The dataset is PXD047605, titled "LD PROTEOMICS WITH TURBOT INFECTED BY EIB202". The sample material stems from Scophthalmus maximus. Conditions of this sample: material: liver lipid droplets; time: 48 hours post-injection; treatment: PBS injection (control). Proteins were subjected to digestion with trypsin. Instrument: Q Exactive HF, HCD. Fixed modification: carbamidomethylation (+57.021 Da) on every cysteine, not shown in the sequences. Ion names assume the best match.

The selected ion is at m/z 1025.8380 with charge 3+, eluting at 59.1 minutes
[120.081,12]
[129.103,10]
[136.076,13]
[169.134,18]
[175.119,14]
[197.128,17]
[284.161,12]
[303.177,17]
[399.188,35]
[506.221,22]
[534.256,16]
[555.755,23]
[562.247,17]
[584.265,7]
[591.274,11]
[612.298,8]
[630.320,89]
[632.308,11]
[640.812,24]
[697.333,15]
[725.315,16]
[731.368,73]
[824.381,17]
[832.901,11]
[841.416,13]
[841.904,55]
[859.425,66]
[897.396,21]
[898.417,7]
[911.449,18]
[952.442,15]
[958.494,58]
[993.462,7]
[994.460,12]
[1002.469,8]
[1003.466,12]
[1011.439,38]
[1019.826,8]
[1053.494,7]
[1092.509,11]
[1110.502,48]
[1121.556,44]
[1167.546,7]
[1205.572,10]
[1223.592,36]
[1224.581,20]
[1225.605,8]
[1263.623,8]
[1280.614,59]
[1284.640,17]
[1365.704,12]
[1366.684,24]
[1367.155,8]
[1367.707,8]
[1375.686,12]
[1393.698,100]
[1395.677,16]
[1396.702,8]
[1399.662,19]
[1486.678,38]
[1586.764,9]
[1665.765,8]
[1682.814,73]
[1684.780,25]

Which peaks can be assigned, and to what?
175.119 = y1 +R, 303.177 = y2 +Q, 630.320 = y5 +PTE, 731.368 = y6 +T, 859.425 = y7 +Q, 958.494 = y8 +V, 1121.556 = y9 +Y, 1399.662 = y11 +DY, 1486.678 = y12 +S, 1682.814 = y14 +PV, 841.904 = y14^2, 897.396 = b8, 1011.439 = b9 +N, 506.221 = b9^2, 1110.502 = b10 +V, 555.755 = b10^2, 1223.592 = b11 +L, 612.298 = b11^2, 1280.614 = b12 +G, 640.812 = b12^2, 1393.698 = b13 +L, 841.416 = y7-H2O, 1665.765 = y14-NH3, 832.901 = y14-H2O^2, 1092.509 = b10-H2O, 1205.572 = b11-H2O, 1375.686 = b13-H2O, 1365.704 = a13, 1019.826 = prec-H2O^3, 169.134 = int(PV-CO), 197.128 = int(PV), 284.161 = int(PVS), 399.188 = int(PVSD), 562.247 = int(PVSDY), 725.315 = int(PVSDYY), 136.076 = immonium Y

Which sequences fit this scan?
EVTEHSDVNVLGLPVSDYYVQTPTEQR, 0.99